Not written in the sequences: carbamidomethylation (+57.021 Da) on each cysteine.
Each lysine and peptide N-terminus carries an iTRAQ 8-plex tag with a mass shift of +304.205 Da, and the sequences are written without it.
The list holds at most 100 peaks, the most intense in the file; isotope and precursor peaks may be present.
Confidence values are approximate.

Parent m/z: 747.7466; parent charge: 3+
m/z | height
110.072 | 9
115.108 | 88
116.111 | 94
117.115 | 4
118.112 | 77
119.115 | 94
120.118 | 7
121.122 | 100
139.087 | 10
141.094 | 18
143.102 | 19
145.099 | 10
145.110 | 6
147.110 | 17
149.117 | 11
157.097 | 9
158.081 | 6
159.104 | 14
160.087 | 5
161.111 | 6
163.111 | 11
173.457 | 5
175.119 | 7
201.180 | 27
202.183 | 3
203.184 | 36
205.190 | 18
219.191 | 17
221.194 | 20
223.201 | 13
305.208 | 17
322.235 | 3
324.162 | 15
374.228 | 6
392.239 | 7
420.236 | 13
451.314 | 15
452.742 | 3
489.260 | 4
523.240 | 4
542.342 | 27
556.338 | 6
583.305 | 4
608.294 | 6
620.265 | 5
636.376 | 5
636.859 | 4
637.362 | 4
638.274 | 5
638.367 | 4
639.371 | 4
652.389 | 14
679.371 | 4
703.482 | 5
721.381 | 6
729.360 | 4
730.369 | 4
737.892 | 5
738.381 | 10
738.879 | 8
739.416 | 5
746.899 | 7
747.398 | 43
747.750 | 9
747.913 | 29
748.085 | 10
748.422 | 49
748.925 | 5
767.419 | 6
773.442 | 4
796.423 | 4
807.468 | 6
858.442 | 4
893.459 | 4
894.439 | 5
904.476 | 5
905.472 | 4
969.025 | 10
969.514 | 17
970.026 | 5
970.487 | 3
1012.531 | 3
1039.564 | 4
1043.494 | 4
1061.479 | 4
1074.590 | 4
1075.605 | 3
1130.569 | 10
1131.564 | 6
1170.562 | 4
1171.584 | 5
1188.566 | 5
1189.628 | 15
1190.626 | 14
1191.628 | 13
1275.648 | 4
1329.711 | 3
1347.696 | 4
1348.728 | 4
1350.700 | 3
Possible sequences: {"SWTKPEHDGGSK": 0.90}
Elemental formula: C78[13C]21H157N26[15N]3O29; Calculated mass: 2240.2318 Da; Share of listed intensity explained: 43%; Backbone bonds with an ion: 7 of 11; Observed mass: 2240.218 Da; Order taken from the database: W2-T3, P5-E6, G9-S11
Ions assigned: 110.072 immonium H, 115.108 reporter, 116.111 reporter, 117.115 reporter, 118.112 reporter, 119.115 reporter, 120.118 reporter, 121.122 reporter, 392.239 b1, 451.314 y1, 452.742 y6++, 556.338 b4++, 652.389 y4, 679.371 b3, 747.750 parent+++, 748.085 parent+++ isotope, 767.419 y5, 904.476 y6, 905.472 y6 isotope, 1130.569 y8, 1131.564 y8 isotope

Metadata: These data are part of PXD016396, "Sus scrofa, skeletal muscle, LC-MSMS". Sampled organism(s): Sus scrofa domesticus. Experimental condition: run type: fraction series; strain: Duroc x Landrace x Large White crossbred; material: longissimus dorsi skeletal muscle; multiplexed diets: control (1.31% lysine), lysine deficiency (0.83% lysine), lysine rescue, pooled reference; fraction: 10. Proteins were digested with trypsin. Precursors were fragmented using HCD; instrument: Orbitrap Fusion.